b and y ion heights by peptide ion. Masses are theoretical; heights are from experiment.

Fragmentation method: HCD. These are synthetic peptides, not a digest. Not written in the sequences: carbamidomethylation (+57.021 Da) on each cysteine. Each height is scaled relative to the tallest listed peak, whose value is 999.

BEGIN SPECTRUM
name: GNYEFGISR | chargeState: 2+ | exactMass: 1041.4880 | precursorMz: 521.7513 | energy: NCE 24
peak_mz	Relative	annotation
172.072	320	b2
175.119	30	y1
262.151	190	y2
335.135	190	b3
375.235	50	y3
432.257	549	y4
436.219	220	y7(2+)
464.178	90	b4
493.241	20	y8(2+)
579.325	999	y5
611.246	30	b5
708.367	509	y6
781.352	10	b7
871.431	310	y7
END SPECTRUM

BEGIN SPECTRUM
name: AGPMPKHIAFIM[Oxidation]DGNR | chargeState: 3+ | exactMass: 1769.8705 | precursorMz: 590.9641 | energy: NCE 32
peak_mz	Relative	annotation
129.066	140	b2
175.119	130	y1
226.119	470	b3
289.162	30	y2
304.626	70	y5(2+)
346.183	729	y3
357.159	70	b4
360.187	210	b7(2+)
361.169	220	y6(2+)
416.729	410	b8(2+)
434.703	90	y7(2+)
452.247	689	b9(2+)
461.210	480	y4
470.221	40	y8(2+)
525.781	300	b10(2+)
526.763	10	y9(2+)
582.323	180	b11(2+)
595.293	270	y10(2+)
608.246	999	y5
655.841	20	b12(2+)
659.340	80	y11(2+)
707.867	679	y12(2+)
713.354	40	b13(2+)
719.366	490	b7
721.330	500	y6
773.387	160	y13(2+)
821.913	80	y14(2+)
832.450	150	b8
850.424	70	y15(2+)
868.398	599	y7
903.487	180	b9
939.435	559	y8
1050.555	120	b10
1052.519	140	y9
1189.578	70	y10
END SPECTRUM

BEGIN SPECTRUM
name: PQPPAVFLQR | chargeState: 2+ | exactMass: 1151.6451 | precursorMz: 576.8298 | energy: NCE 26
peak_mz	Relative	annotation
226.119	400	b2
415.748	30	y7(2+)
464.274	999	y8(2+)
563.330	10	y4
830.488	70	y7
927.541	649	y8
END SPECTRUM

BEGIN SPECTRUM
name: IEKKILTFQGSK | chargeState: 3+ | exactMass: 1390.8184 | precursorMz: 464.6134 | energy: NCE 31
peak_mz	Relative	annotation
147.113	140	y1
234.145	140	y2
243.134	410	b2
283.650	30	y5(2+)
291.166	390	y3
306.708	80	b5(2+)
334.174	60	y6(2+)
363.250	120	b6(2+)
371.229	50	b3
390.716	40	y7(2+)
413.773	40	b7(2+)
419.225	380	y4
487.308	30	b8(2+)
499.324	240	b4
511.306	260	y9(2+)
566.293	599	y5
575.353	849	y10(2+)
612.408	380	b5
639.874	749	y11(2+)
667.341	999	y6
725.492	60	b6
780.425	579	y7
893.509	430	y8
1021.604	240	y9
END SPECTRUM

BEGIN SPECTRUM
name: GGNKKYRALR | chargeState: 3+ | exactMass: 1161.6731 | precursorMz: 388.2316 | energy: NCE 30
peak_mz	Relative	annotation
115.050	150	b2
175.119	280	y1
243.145	30	b5(2+)
258.174	40	y4(2+)
288.203	30	y2
339.706	400	y5(2+)
359.240	100	y3
403.753	999	y6(2+)
467.801	759	y7(2+)
494.788	30	b9(2+)
524.822	649	y8(2+)
553.333	80	y9(2+)
END SPECTRUM

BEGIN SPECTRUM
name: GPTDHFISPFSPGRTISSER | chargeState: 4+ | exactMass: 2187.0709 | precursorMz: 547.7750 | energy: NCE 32
peak_mz	Relative	annotation
155.081	60	b2
175.119	110	y1
256.129	10	b3
304.162	10	y2
334.849	80	y9(3+)
363.860	20	y10(3+)
391.194	20	y3
428.203	50	b8(2+)
445.233	280	y12(3+)
453.244	50	y8(2+)
474.244	20	y13(3+)
476.730	70	b9(2+)
478.226	40	y4
501.770	709	y9(2+)
508.215	60	b5
545.286	999	y10(2+)
550.264	20	b10(2+)
591.310	10	y5
606.648	40	y16(3+)
618.820	669	y11(2+)
644.990	10	y17(3+)
655.283	110	b6
667.347	969	y12(2+)
678.673	60	y18(3+)
692.357	30	y6
710.863	450	y13(2+)
767.405	100	y14(2+)
768.367	120	b7
840.939	80	y15(2+)
855.400	180	b8
END SPECTRUM

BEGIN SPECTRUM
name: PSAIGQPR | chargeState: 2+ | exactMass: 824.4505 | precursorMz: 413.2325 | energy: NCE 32
peak_mz	Relative	annotation
185.092	50	b2
256.129	40	b3
272.172	30	y2
369.213	10	b4
400.230	20	y3
457.252	200	y4
570.336	140	y5
641.373	230	y6
728.405	999	y7
END SPECTRUM

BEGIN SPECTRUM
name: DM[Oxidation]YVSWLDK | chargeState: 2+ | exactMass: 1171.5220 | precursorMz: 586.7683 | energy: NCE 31
peak_mz	Relative	annotation
147.113	140	y1
262.140	400	y2
263.070	979	b2
375.224	310	y3
426.133	320	b3
525.201	40	b4
529.255	10	y8(2+)
561.303	200	y4
612.233	10	b5
648.335	839	y5
747.404	569	y6
910.467	999	y7
END SPECTRUM

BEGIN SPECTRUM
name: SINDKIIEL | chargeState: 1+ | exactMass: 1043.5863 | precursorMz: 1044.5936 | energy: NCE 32
peak_mz	Relative	annotation
201.123	320	b2
315.166	210	b3
430.193	470	b4
558.288	330	b5
671.372	999	b6
784.456	310	b7
END SPECTRUM

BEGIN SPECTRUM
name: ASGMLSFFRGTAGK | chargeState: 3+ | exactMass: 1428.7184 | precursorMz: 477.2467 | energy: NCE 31
peak_mz	Relative	annotation
147.113	140	y1
159.076	340	b2
204.134	180	y2
216.098	80	b3
275.171	90	y3
347.138	30	b4
368.709	30	y7(2+)
433.241	80	y5
442.243	130	y8(2+)
485.759	819	y9(2+)
542.301	999	y10(2+)
589.342	80	y6
607.821	250	y11(2+)
636.332	969	y12(2+)
679.848	509	y13(2+)
736.410	220	y7
883.478	310	y8
970.510	739	y9
997.492	30	b9
1083.595	240	y10
END SPECTRUM